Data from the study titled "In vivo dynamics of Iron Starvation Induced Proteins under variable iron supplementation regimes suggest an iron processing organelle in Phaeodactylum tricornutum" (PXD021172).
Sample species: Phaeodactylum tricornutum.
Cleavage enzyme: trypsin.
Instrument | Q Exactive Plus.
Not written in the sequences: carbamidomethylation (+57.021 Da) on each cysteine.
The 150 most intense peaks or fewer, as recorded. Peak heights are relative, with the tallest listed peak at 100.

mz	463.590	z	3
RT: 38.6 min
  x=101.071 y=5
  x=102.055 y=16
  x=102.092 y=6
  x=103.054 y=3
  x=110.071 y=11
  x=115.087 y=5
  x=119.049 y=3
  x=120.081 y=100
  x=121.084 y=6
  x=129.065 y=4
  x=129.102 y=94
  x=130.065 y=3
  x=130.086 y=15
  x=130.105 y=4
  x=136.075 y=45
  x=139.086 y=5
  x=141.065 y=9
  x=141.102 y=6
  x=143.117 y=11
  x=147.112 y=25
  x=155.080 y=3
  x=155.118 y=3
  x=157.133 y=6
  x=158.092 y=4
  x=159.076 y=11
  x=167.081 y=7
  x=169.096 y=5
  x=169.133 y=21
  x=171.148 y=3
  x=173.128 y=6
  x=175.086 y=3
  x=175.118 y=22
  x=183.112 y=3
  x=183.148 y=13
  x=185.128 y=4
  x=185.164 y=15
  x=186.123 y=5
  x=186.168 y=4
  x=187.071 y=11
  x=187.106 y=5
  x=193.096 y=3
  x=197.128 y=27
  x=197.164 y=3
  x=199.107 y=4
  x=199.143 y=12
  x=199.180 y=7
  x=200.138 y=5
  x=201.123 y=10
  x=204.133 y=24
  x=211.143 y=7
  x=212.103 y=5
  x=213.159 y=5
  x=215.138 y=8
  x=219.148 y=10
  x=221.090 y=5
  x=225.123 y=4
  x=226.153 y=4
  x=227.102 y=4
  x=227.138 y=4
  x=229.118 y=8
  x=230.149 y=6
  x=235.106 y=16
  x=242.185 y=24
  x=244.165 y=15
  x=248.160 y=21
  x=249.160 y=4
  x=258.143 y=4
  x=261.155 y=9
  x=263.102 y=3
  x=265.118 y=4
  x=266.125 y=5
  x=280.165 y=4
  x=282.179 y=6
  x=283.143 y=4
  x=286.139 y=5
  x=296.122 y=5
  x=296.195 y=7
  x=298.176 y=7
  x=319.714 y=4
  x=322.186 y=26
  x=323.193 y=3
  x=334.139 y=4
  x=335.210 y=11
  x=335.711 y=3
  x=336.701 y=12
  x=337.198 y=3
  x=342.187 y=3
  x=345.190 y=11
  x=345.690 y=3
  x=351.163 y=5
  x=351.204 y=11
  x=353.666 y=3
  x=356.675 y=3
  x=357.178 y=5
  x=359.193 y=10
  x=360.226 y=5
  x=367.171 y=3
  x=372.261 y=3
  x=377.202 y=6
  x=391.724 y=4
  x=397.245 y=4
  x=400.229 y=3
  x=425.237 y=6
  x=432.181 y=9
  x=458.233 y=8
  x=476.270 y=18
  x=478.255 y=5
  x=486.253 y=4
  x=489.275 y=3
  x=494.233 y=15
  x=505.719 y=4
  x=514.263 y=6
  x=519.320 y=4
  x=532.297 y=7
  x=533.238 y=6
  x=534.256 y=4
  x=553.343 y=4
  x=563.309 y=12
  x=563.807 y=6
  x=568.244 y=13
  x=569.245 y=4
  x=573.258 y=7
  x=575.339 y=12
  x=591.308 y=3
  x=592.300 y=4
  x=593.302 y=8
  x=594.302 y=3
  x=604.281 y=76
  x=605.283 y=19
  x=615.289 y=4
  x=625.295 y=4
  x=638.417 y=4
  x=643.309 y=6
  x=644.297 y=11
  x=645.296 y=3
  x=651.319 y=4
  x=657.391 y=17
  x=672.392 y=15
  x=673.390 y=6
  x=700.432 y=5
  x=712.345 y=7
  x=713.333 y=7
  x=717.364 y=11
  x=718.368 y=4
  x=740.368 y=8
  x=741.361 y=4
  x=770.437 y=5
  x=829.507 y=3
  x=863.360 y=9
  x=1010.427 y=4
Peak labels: immonium E 102.055, immonium F 120.081, immonium F isotope 121.084, y1-H2O 129.102, y1-NH3 130.086, y1-H2O isotope 130.105, y1 147.112, a2 158.092, y2-H2O 230.149, y2 248.160, int PVV 296.195, y6++ 336.701, b3 342.187, y3-H2O 359.193, y3 377.202, int DIPV 425.237, y4 476.270, y5 575.339, b5 604.281, b5 isotope 605.283, y6 672.392, y6 isotope 673.390, b6 717.364, b6 isotope 718.368
Shortlist:
  ANRFDIPVVETK (99%)
PTMs: none | Elemental formula: C62H101N17O19 | Intensity explained: 35% | Cleavages seen: 8 of 11 | Source protein: SAP domain-containing protein (PHATRDRAFT_48114, B7G614) | Location: 128-139 | Taxon: Phaeodactylum tricornutum